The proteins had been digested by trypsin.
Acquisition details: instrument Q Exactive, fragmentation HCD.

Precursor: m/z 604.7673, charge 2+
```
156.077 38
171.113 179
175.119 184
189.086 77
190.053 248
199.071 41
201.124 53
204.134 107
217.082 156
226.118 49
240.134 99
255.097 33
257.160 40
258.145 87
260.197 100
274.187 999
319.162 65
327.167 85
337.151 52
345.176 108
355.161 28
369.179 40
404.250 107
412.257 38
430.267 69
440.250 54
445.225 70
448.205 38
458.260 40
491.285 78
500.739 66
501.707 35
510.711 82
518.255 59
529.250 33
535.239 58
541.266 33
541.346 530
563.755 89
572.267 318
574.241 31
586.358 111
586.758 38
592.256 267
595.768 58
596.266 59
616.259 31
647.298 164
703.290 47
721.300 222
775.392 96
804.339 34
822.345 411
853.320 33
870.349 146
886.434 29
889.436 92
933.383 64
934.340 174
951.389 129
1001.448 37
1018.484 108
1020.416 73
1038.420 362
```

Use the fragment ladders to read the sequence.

The precursor at m/z 604.7673, charge 2+, has a neutral mass of 1207.520 Da.

The y ions, taken from the C-terminus, build up from water plus a proton (19.018):
y2 204.134: +185.116 = a gap that fits G + K (order open)
y3 319.162: +115.028 = D
y4 448.205: +129.043 = E
y5 535.239: +87.034 = S
y6 592.256: +57.017 = G
y7 721.300: +129.044 = E
y8 822.345: +101.045 = T
y9 951.389: +129.044 = E
y10 1038.420: +87.031 = S
Gap between the last y ion and the whole peptide (MH+): 170.11 = a gap that fits A + V, or G + L/I (order open)

From a start of one proton (1.007), the b ions read from the N-terminal end:
b2 171.113: +170.106 = a gap that fits A + V, or G + L/I (order open)
b3 258.145: +87.032 = S

These steps get as far as [170.106]SETEGSED[185.116], leaving the gaps open.

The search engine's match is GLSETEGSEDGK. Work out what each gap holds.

170.106 Da is GL, whose residues add up to 170.106.
185.116 Da is GK, whose residues add up to 185.116.
Total: 1207.520 Da calculated, 1207.520 Da from the precursor.

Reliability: 99%
Identified fragments: 171.113 [b2], 204.134 [y2], 240.134 [b3-H2O], 258.145 [b3], 319.162 [y3], 369.179 [b4-H2O], 448.205 [y4], 510.711 [y10-H2O^2], 535.239 [y5], 574.241 [y6-H2O], 592.256 [y6], 703.290 [y7-H2O], 721.300 [y7], 804.339 [y8-H2O], 822.345 [y8], 933.383 [y9-H2O], 951.389 [y9], 1020.416 [y10-H2O], 1038.420 [y10]